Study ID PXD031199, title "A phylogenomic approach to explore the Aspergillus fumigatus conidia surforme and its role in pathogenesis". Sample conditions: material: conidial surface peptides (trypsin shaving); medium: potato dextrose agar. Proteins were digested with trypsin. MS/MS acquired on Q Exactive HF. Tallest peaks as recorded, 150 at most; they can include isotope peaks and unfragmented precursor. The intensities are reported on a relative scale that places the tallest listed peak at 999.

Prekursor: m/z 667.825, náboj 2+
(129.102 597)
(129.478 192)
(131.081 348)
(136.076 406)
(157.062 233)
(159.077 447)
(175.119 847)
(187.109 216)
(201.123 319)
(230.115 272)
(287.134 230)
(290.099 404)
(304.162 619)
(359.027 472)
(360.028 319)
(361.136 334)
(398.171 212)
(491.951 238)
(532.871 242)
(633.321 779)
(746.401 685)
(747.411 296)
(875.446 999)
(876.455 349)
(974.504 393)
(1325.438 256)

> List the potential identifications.
ASSDVELTVEER
ID confidence: 99%
Lower-ranked matches: -

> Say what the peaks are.
175.119 → y1
304.162 → y2
633.321 → y5
746.401 → y6
875.446 → y7
159.077 → b2
361.136 → b4
287.134 → y2-NH3
131.081 → a2
201.123 → int TV
290.099 → int SSD
747.411 → y6 M+1
876.455 → y7 M+1

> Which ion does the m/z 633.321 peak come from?
The peak at m/z 633.321 belongs to y5, i.e. the last 5 residues (TVEER), charge 1+.

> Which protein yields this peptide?
14-3-3 protein (Aud_000447, A0A8H3XN46, Aspergillus udagawae), residues 30 to 41 (shared; other genes: 4).